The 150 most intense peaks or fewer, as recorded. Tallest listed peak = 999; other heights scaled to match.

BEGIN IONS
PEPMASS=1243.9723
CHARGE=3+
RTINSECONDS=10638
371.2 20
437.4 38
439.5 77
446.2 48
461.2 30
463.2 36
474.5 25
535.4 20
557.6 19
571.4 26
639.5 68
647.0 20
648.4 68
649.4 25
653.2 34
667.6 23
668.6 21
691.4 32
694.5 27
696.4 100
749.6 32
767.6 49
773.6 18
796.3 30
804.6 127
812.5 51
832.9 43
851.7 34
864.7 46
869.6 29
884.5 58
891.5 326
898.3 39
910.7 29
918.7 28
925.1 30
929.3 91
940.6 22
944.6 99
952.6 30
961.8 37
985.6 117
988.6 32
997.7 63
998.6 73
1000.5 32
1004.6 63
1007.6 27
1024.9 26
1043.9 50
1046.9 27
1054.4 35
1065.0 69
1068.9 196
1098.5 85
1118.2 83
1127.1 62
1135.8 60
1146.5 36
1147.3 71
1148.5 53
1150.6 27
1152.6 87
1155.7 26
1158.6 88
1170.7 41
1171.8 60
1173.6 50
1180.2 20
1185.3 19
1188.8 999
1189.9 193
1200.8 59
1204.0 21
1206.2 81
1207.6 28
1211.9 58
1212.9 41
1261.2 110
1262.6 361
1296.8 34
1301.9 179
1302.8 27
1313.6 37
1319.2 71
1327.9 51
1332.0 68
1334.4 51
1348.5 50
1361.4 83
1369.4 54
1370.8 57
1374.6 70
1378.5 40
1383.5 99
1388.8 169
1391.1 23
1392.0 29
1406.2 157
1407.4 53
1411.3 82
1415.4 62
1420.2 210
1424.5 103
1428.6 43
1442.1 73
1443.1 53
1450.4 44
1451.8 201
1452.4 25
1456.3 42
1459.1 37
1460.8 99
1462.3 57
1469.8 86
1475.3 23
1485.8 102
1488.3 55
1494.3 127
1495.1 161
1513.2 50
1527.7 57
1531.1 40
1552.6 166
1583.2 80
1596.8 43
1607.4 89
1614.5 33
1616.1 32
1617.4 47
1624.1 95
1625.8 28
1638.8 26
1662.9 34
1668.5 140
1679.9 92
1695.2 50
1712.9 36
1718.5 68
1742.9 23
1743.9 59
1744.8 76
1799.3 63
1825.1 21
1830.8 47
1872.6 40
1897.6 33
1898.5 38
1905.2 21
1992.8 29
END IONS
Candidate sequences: {"EQPGNTVSAGQEDFPSVLLETAASLPSLSPLSAAAFK": "90%"}
PTMs: none | Chemical formula: C165H261N41O57 | Error: +4.4 ppm | Cleavages seen: 13 of 36 | Protein match: Reticulon (RTN4, F1N405) | Precursor neutral mass: 3728.895 Da
Explained peaks: y8+ (804.6) | y9+ (891.5) | y10+ (1004.6) | y12+ (1188.8) | y13+ (1301.9) | y14+ (1388.8) | y16+ (1531.1) | y31++ (1552.6) | b9+ (884.5) | b13+ (1313.6) | b14+ (1460.8) | b17+ (1743.9) | b18++ (929.3) | b28++ (1420.2) | y14-H2O+ (1370.8) | b24-H2O++ (1206.2) | b25-H2O++ (1262.6) | b28-H2O++ (1411.3) | y12+ isotope (1189.9) | y13+ isotope (1302.8) | b17+ isotope (1744.8)

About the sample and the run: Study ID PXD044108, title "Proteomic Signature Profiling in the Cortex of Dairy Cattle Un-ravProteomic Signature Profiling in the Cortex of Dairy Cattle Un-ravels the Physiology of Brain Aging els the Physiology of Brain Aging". This sample is of Bos taurus origin. Digestion of the proteins employed trypsin. Instrument: LTQ Orbitrap; fragmentation: CID. Low-resolution MS/MS; allow 0.5 m/z on fragment masses.